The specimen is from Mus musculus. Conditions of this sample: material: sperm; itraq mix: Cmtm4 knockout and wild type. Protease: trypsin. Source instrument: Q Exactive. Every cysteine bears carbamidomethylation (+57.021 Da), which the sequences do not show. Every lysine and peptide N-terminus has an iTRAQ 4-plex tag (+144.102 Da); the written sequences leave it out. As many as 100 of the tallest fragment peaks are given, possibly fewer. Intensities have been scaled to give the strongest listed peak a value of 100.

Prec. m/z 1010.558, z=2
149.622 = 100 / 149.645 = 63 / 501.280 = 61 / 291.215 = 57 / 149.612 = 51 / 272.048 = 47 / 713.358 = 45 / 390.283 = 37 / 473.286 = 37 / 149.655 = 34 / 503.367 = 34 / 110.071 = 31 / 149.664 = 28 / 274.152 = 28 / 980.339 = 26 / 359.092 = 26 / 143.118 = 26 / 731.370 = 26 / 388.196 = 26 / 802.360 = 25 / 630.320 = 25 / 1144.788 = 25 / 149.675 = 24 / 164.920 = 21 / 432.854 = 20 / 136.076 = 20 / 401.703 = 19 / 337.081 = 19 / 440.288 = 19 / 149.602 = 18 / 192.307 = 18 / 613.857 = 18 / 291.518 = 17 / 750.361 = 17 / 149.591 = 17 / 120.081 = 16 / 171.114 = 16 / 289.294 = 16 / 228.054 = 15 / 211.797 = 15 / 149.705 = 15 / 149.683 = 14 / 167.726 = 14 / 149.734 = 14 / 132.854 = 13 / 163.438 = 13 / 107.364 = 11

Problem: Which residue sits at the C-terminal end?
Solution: Lysine (K)

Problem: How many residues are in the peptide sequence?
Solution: Number of residues: 16.

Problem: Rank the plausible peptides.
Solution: ENIETVVTGSLDDLVK (confidence 0.99)

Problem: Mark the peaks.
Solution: y1 at 291.215; y2 at 390.283; y3 at 503.367; b1 at 274.152; b2 at 388.196; b3 at 501.280; b4 at 630.320; b5 at 731.370; b5-H2O at 713.358; a3 at 473.286

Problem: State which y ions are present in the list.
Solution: y1, y2 and y3.

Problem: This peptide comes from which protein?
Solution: Superkiller complex protein 8 (Skic8, Q9ERF3), residues 30 to 45.

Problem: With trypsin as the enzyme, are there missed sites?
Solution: No missed sites.

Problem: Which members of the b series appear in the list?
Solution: b1, b2, b3, b4 and b5.